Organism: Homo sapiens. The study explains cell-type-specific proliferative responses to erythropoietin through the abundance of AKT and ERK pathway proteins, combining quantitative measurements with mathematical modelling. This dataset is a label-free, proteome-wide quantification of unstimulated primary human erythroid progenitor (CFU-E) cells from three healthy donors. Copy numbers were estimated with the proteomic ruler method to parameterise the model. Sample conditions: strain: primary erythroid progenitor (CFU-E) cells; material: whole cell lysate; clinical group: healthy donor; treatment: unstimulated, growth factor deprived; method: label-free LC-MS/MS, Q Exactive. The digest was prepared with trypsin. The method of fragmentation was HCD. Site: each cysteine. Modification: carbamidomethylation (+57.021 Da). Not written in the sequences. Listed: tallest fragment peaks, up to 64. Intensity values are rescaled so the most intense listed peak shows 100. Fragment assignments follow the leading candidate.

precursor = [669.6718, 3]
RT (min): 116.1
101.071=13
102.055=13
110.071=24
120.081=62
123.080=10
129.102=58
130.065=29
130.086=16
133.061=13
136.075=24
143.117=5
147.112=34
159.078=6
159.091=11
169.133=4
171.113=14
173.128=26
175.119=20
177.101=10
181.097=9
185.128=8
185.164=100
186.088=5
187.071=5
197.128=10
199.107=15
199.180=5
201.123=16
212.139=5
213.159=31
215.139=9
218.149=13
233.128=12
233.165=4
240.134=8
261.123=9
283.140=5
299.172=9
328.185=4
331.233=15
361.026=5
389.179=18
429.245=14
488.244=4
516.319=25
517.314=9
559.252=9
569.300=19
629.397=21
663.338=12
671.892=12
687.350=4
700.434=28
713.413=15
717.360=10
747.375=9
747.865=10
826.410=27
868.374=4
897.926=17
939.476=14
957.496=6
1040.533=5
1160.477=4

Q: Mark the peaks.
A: 101.071 (Imm-Q), 102.055 (Imm-E), 120.081 (Imm-F), 129.102 (y1-H2O), 130.086 (y1-NH3), 143.117 (int(LG-CO)), 147.112 (y1), 159.091 (Imm-W), 171.113 (int(LG)), 185.128 (int(AL)), 185.164 (a2), 186.088 (int(GQ)), 201.123 (y2-NH3), 213.159 (b2), 218.149 (y2), 299.172 (int(LGQ)), 328.185 (b3), 331.233 (y3), 559.252 (int(DWKE)), 629.397 (y6), 700.434 (y7), 747.375 (y13++), 897.926 (y15++)

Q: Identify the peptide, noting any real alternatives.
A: IVDWKEDCNFALGQLAK
Confidence: very high

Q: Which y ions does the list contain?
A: y1, y2, y3, y6, y7, y13 and y15.

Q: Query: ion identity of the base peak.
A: It is a2 at m/z 185.164: the first 2 residues (IV), charge 1+, minus CO.

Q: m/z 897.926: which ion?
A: m/z 897.926 is due to y15++, that is, the last 15 residues (DWKEDCNFALGQLAK), charge 2+.

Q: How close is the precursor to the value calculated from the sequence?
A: By calculation the m/z is 669.6717, which means an error of +0.2 ppm.